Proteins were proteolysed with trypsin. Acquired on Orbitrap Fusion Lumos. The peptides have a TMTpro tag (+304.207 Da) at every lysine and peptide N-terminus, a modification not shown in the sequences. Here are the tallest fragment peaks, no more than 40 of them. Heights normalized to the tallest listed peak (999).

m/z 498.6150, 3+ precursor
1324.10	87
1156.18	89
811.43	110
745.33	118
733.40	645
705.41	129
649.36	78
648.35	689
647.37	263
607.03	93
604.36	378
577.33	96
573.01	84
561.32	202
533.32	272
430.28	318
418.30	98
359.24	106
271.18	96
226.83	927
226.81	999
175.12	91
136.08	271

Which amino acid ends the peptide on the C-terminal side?
Arginine [R].

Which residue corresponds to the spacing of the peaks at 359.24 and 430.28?
The step is 71.04; alanine (A) has residue mass 71.04 and matches it.

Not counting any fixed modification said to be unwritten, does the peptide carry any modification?
No modification to report.

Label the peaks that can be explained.
175.12	y1
359.24	y3
430.28	y4
561.32	y5
648.35	y6
418.30	b1
533.32	b2
604.36	b3
733.40	b4
271.18	y2-NH3
705.41	a4

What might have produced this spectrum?
1. IDAELSMAALR	99%

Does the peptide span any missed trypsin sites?
Zero.

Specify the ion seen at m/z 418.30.
That's b1 at m/z 418.30, in other words the first residue (I), charge 1+.